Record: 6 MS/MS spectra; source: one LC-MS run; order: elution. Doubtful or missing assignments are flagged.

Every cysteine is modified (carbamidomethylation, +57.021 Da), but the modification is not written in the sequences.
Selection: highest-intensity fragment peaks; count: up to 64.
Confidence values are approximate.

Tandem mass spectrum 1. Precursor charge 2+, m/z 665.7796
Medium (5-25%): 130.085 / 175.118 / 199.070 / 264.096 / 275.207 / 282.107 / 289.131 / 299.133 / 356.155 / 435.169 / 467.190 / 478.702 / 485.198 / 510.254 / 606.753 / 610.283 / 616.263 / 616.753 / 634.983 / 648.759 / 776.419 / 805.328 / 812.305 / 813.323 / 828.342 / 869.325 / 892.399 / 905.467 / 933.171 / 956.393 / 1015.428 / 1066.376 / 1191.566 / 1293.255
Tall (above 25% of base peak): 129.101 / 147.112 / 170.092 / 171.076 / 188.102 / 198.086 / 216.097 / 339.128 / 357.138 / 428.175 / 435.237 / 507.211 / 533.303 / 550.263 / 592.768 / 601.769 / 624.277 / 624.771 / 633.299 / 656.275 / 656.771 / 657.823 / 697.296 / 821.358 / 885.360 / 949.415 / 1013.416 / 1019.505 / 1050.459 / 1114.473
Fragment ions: 129.101 [y1-H2O], 130.085 [y1-NH3], 147.112 [y1], 188.102 [a2], 198.086 [b2-H2O], 199.070 [b2-NH3], 216.097 [b2], 275.207 [y2], 289.131 [internal-CK], 299.133 [b3-H2O], 356.155 [b4-H2O], 357.138 [b4-NH3], 428.175 [b5-NH3], 435.237 [y3], 478.702 [y8^2], 485.198 [b6-NH3], 507.211 [y9^2], 550.263 [y4], 633.299 [y5-CH4SO], 656.275 [prec-H2O^2], 656.771 [prec-NH3^2], 697.296 [y5], 821.358 [y7-CH4SO], 828.342 [y6], 885.360 [y7], 892.399 [y8-CH4SO], 949.415 [y9-CH4SO], 956.393 [y8], 1013.416 [y9], 1050.459 [y10-CH4SO], 1114.473 [y10]
Top candidate: QSTGAGMM[Oxidation]DCKK picked at isotope +1
Estimated confidence: very likely

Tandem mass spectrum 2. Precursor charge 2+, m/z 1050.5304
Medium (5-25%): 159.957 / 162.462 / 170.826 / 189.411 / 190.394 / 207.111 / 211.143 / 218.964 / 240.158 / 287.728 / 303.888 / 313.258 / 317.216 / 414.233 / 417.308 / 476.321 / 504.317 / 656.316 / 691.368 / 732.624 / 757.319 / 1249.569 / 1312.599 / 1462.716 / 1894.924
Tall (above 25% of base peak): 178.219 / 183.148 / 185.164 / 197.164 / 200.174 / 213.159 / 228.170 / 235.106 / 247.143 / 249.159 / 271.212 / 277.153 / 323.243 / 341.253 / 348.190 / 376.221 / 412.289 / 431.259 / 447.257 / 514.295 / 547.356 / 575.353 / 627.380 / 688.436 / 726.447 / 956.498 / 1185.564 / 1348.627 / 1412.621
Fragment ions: 200.174 [a2], 211.143 [b2-NH3], 228.170 [b2], 313.258 [a3], 317.216 [y3], 323.243 [b3-H2O], 341.253 [b3], 348.190 [internal-IYA], 376.221 [internal-VIY], 414.233 [y4-NH3], 431.259 [y4], 447.257 [internal-VIYA], 476.321 [a4], 504.317 [b4], 514.295 [y5-CH4SO], 547.356 [a5], 575.353 [b5], 627.380 [y6-CH4SO], 688.436 [b6], 726.447 [y7-CH4SO], 956.498 [y9-CH4SO], 1185.564 [y11-CH4SO], 1249.569 [y11], 1348.627 [y12-CH4SO], 1412.621 [y12]
Top candidate: KVIYAIYNDDDVLM[Oxidation]NAVK
Estimated confidence: near certain

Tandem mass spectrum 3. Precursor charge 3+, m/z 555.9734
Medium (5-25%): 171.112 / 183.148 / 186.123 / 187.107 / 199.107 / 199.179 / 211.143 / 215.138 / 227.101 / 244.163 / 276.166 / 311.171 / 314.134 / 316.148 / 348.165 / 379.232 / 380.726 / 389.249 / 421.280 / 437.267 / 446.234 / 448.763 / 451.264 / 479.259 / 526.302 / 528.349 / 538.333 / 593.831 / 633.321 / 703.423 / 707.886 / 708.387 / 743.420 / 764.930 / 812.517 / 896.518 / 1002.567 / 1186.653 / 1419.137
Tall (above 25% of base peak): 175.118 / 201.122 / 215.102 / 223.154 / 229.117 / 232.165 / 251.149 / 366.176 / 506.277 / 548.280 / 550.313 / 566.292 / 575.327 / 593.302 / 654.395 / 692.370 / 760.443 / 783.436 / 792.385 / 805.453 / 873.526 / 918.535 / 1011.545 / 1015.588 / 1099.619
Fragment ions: 171.112 [internal-LG], 175.118 [y1], 186.123 [y3-H2O^2], 199.107 [internal-PE-CO], 201.122 [internal-IS], 215.138 [internal-LT], 223.154 [a2], 227.101 [internal-PE], 229.117 [internal-LD], 251.149 [b2], 276.166 [y2], 314.134 [internal-SPE], 316.148 [internal-DIS], 348.165 [b3-H2O], 366.176 [b3], 380.726 [y6^2], 389.249 [y3], 437.267 [y7^2], 451.264 [a4], 479.259 [b4], 548.280 [b5-H2O], 550.313 [y9^2], 566.292 [b5], 575.327 [y4], 593.831 [y10^2], 703.423 [y5], 707.886 [y12^2], 708.387 [y12^2 iso1], 743.420 [y6-NH3], 760.443 [y6], 792.385 [b7], 873.526 [y7], 1002.567 [y8], 1099.619 [y9], 1186.653 [y10]
Top candidate: HLDISPELGKWLTR picked at isotope +1
Estimated confidence: near certain

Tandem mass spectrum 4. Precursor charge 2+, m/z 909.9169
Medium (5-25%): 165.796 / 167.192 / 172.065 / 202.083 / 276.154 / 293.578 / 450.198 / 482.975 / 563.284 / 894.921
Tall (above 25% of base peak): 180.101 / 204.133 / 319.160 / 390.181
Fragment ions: 204.133 [y2], 319.160 [y3], 450.198 [y4], 563.284 [y5]
Top candidate: LM[Oxidation]SNFFAQTEALMN[Deamidated]GK
Estimated confidence: likely

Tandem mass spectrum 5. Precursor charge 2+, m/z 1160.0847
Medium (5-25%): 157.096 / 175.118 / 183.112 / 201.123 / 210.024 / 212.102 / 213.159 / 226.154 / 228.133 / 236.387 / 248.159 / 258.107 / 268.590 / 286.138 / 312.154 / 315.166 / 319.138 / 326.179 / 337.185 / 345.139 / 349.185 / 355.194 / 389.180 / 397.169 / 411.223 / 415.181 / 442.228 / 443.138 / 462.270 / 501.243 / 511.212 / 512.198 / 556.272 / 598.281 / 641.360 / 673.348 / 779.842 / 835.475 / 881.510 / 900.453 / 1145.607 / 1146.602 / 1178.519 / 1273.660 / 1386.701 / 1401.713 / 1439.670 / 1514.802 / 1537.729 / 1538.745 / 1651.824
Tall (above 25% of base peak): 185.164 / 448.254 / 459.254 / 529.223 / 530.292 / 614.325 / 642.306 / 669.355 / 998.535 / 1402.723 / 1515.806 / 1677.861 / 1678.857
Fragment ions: 157.096 [a2], 175.118 [y1], 286.138 [b3], 319.138 [internal-FGN], 345.139 [internal-TEN], 397.169 [b4-H2O], 415.181 [b4], 511.212 [b5-H2O], 512.198 [b5-NH3], 529.223 [b5], 642.306 [b6], 835.475 [y7], 998.535 [y8], 1145.607 [y9], 1273.660 [y10], 1401.713 [y11], 1514.802 [y12], 1515.806 [y12 iso1], 1677.861 [y13], 1678.857 [y13 iso1]
Top candidate: [Delta:H(2)C(2)]-TGTENIYLQQFYTFGNLKR
Estimated confidence: very likely

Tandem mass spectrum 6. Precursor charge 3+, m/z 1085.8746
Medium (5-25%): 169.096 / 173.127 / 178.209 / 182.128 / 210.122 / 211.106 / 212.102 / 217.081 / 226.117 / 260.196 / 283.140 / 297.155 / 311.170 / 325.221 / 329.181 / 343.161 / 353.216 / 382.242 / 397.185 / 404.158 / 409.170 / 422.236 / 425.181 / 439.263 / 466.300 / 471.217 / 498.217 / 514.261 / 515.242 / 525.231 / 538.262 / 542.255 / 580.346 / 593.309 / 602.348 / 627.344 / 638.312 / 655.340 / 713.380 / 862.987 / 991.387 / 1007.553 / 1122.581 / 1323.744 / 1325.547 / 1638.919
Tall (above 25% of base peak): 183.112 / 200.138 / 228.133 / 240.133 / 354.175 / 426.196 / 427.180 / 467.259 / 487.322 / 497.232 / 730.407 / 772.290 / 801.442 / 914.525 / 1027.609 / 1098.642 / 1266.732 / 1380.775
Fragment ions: 169.096 [internal-PA], 200.138 [a2], 210.122 [b2-H2O], 211.106 [b2-NH3], 212.102 [internal-GGP], 217.081 [internal-TD], 226.117 [internal-GPA], 228.133 [b2], 240.133 [internal-PAA], 260.196 [y2], 283.140 [internal-GGPA], 297.155 [internal-GPAA], 311.170 [b3-H2O], 329.181 [b3], 343.161 [internal-DNI], 353.216 [internal-PAAI], 404.158 [internal-CN[Deamidated]K], 425.181 [internal-YGGF], 426.196 [b4-H2O], 427.180 [b4-NH3], 466.300 [internal-PAAIL], 471.217 [internal-QDNI], 487.322 [y4], 497.232 [b5-H2O], 498.217 [b5-NH3], 515.242 [b5], 602.348 [y5], 713.380 [y6-NH3], 730.407 [y6], 772.290 [b7-H2O], 801.442 [y7], 914.525 [y8], 1027.609 [y9], 1098.642 [y10], 1266.732 [y12], 1323.744 [y13], 1325.547 [b12-NH3], 1380.775 [y14]
Top candidate: QVTDACN[Deamidated]KYGGFYLGSIGGPAAILAQDNILK
Estimated confidence: very likely

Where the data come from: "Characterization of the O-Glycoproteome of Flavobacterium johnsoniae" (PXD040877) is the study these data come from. The biological source of the sample is Flavobacterium johnsoniae UW101. Recorded for this sample: strain: UW101; material: soluble fraction; extract: SDS-PAGE gel bands, trypsin digest. Proteolysis was carried out with trypsin. These spectra were measured on Orbitrap Fusion Lumos.